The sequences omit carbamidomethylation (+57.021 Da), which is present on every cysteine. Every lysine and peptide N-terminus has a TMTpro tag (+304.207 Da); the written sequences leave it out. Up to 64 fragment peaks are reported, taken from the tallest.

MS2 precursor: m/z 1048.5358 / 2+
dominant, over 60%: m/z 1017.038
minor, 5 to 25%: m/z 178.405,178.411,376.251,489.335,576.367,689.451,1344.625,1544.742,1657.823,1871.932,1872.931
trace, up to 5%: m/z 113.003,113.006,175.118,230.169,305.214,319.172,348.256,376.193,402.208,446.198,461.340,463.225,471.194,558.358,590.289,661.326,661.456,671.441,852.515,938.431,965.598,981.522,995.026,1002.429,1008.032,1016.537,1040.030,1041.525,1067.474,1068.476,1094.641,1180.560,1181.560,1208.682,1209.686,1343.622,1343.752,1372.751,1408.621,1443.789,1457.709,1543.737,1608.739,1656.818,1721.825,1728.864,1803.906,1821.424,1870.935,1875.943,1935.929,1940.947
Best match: ALSIYLENYATSM[Oxidation]GSR
ID confidence: high, 99%
Modifications: oxidation on M13
Precursor mass error: -0.5 ppm
Intensity explained: 31%
Cleavages seen: 10 of 15
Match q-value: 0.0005
Source protein: T-complex protein 1 subunit alpha (TCP1, P17987)
Protein positions: 418-433
Taxon: Homo sapiens
Specificity: one end was not made by the enzyme
Assigned peaks: 175.118 -> y1, 305.214 -> whole tag, 319.172 -> y3, 348.256 -> a1, 376.251 -> b1, 402.208 -> y4-64, 461.340 -> a2, 489.335 -> b2, 558.358 -> b3-18, 576.367 -> b3, 590.289 -> y6-64, 661.326 -> y7-64, 661.456 -> a4, 671.441 -> b4-18, 689.451 -> b4, 852.515 -> b5, 938.431 -> y9-64, 965.598 -> b6, 1002.429 -> y9, 1016.537 -> parent-64^2, 1040.030 -> parent-17^2, 1067.474 -> y10-64, 1068.476 -> y10-64 iso1, 1094.641 -> b7, 1180.560 -> y11-64, 1181.560 -> y11-64 iso1, 1208.682 -> b8, 1343.622 -> y12-64, 1543.737 -> y14-64, 1656.818 -> y15-64

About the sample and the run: Sampled organism(s): Homo sapiens. Cleavage enzyme: trypsin. Acquired on Orbitrap Fusion Lumos with HCD.